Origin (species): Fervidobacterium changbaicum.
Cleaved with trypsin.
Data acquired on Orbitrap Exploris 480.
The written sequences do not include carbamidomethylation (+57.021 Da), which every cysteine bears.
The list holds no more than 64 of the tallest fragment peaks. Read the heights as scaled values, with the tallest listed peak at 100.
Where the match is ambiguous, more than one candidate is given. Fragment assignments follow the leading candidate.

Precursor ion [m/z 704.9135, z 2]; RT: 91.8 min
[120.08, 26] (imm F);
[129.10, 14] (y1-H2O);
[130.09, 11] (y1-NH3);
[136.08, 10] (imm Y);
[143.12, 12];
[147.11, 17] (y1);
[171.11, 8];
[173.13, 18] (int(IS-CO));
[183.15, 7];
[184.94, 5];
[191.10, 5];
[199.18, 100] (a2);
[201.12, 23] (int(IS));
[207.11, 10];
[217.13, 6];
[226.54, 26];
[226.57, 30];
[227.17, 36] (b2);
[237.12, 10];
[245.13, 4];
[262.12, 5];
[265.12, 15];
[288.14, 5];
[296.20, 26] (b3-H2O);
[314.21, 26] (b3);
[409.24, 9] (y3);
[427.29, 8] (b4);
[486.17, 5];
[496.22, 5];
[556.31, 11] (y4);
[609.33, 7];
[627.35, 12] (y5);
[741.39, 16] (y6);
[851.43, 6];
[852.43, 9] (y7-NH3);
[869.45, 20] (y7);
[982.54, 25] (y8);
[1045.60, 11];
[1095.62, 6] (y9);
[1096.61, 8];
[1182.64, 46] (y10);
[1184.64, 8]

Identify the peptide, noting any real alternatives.
IISLLQNAFYVK (99%)

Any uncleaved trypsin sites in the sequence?
No.

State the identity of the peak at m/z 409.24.
m/z 409.24 is labelled y3, which refers to the last 3 residues (YVK), charge 1+.